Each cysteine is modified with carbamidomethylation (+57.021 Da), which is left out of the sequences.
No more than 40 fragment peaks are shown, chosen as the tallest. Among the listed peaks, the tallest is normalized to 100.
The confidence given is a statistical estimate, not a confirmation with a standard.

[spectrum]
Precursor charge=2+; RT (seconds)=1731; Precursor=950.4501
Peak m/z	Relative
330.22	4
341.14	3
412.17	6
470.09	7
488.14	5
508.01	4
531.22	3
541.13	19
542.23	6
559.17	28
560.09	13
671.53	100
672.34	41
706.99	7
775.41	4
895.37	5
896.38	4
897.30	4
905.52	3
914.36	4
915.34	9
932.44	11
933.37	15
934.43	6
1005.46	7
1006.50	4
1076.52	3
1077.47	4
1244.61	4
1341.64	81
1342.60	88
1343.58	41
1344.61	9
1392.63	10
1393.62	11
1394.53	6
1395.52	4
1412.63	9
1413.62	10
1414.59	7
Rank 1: AEESAAPPAATEGEASAAAAK (confidence 90%)
Modifications: none; Molecular formula: C78H126N22O33; Theoretical neutral mass: 1898.8858 Da; Matched intensity: 54%; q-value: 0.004; Neutral mass: 1898.886 Da; Cleavage: one end was not made by the enzyme
Ions assigned: y9 = 775.41, y11 = 1005.46, y12 = 1076.52, y14 = 1244.61, y15 = 1341.64, y15 2+ = 671.53, y16 = 1412.63, y16 2+ = 706.99, y20 2+ = 915.34, b3 = 330.22, b5 = 488.14, b6 = 559.17, b10 = 895.37, b5-H2O = 470.09, b6-H2O = 541.13, a6 = 531.22, b6-H2O isotope = 542.23, b6 isotope = 560.09, y11 isotope = 1006.50, y16 isotope = 1413.62

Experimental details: Digested with trypsin. These are CID spectra. Fragment masses are of low resolution, good to about 0.5 m/z.